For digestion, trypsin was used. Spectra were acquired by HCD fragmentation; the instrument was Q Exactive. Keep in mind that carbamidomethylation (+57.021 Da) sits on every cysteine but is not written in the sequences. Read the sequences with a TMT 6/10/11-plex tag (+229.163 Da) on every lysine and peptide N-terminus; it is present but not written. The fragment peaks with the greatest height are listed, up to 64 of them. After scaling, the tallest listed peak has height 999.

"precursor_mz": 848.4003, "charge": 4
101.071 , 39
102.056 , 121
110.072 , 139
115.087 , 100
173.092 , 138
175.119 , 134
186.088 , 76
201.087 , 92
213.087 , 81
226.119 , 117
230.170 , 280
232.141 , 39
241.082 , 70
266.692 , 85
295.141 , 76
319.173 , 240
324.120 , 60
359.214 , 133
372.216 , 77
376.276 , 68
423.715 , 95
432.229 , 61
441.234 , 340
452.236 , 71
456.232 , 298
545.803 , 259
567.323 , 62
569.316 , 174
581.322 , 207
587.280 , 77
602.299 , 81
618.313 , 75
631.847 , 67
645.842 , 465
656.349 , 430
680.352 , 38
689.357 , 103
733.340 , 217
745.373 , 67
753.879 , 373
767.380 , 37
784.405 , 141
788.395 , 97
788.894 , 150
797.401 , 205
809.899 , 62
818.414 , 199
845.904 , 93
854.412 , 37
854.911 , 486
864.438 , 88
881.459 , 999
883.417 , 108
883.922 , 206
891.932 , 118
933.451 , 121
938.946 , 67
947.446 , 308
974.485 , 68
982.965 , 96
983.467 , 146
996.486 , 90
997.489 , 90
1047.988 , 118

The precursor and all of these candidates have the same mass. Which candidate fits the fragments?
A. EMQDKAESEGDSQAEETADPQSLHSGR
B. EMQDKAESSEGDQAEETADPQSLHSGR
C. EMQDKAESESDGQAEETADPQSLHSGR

C, peptide EMQDKAESESDGQAEETADPQSLHSGR. The b and y ions that match come to 21 for A, 21 for B and 23 for C.

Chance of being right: 99%
Ion assignments: 175.119 -> y1; 232.141 -> y2; 319.173 -> y3; 456.232 -> y4; 569.316 -> y5; 656.349 -> y6; 784.405 -> y7; 881.459 -> y8; 441.234 -> y8++; 996.486 -> y9; 359.214 -> b1; 618.313 -> b3; 733.340 -> b4; 545.803 -> b5++; 581.322 -> b6++; 645.842 -> b7++; 689.357 -> b8++; 753.879 -> b9++; 797.401 -> b10++; 854.911 -> b11++; 883.417 -> b12++; 947.446 -> b13++; 982.965 -> b14++; 767.380 -> y7-NH3; 864.438 -> y8-NH3; 432.229 -> y8-H2O++; 680.352 -> b8-H2O++; 745.373 -> b9-NH3++; 788.395 -> b10-H2O++; 845.904 -> b11-H2O++; 173.092 -> int. TA; 186.088 -> int. GQ; 201.087 -> int. AE; 213.087 -> int. DP; 226.119 -> int. PQ; 101.071 -> imm(Q); 102.056 -> imm(E); 110.072 -> imm(H); 230.170 -> whole tag; 788.894 -> b10-H2O++ isotope; 883.922 -> b12++ isotope; 983.467 -> b14++ isotope; 997.489 -> y9 isotope